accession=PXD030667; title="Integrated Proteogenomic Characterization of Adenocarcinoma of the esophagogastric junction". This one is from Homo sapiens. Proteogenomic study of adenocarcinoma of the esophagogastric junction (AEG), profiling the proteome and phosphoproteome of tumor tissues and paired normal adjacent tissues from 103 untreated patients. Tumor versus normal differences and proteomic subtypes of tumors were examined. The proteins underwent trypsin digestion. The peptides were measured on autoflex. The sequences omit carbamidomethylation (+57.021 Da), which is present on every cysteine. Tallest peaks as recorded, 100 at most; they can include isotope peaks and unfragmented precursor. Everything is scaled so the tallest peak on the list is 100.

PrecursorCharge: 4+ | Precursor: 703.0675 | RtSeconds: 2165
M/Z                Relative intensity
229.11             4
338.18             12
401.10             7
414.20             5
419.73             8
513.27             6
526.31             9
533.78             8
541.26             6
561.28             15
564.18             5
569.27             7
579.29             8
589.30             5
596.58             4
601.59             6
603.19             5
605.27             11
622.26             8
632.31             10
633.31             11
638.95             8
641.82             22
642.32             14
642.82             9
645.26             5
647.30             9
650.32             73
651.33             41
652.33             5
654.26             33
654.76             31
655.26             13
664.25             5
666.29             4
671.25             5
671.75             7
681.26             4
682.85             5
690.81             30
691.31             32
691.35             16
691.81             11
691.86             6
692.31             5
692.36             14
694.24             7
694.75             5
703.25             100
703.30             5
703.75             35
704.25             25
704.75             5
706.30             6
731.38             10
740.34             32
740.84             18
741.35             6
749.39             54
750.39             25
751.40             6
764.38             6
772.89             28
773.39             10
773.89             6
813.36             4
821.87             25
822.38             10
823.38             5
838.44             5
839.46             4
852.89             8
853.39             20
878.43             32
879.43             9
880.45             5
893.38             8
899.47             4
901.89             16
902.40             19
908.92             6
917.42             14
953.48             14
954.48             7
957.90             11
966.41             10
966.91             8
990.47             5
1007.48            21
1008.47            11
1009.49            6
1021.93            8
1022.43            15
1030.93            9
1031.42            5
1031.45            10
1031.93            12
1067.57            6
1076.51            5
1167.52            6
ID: VHTPSGAVEECYVSELDS(ph)DKHTIR
Conf.: confident
Competing matches: n/a
Calculated mass: 2808.2426 Da | Mass error: -0.6 ppm | Matched intensity: 61% | Bond coverage: 11 of 23 | Taxon: Homo sapiens | Residues whose order the peaks leave open: V1-T3, P4-G6, E15-K20, H21-R24
Peak identities:
y4 526.31
y10++ 647.30
y11++ 690.81
y12++ 740.34
y13++ 821.87
y14++ 901.89
y14+++ 601.59
y15++ 966.41
y16++ 1030.93
b3 338.18
b6 579.29
b7 650.32
b8 749.39
b9 878.43
b10 1007.48
b11 1167.52
y7-H3PO4 838.44
y7-H3PO4++ 419.73
y8-H3PO4 953.48
y9-H3PO4++ 533.78
y11-H3PO4++ 641.82
y12-H3PO4++ 691.35
y13-H3PO4++ 772.89
y13-NH3++ 813.36
y14-H3PO4++ 852.89
y14-NH3++ 893.38
y15-H3PO4++ 917.42
y15-NH3++ 957.90
y16-H2O++ 1021.93
y16-NH3++ 1022.43
b6-H2O 561.28
b7-H2O 632.31
b8-H2O 731.38
internal PSGAVE 541.26
y11-H3PO4++ isotope 642.32
y11-H3PO4++ 2nd isotope 642.82
b7 isotope 651.33
b7 2nd isotope 652.33
y11++ isotope 691.31
y11++ 2nd isotope 691.81
y12-H3PO4++ isotope 691.86
y11++ 3rd isotope 692.31
y12++ isotope 740.84
y12++ 2nd isotope 741.35
b8 isotope 750.39
b8 2nd isotope 751.40
y13-H3PO4++ isotope 773.39
y13-H3PO4++ 2nd isotope 773.89
y13++ isotope 822.38
b9 isotope 879.43
y14++ isotope 902.40
y8-H3PO4 isotope 954.48
y15++ isotope 966.91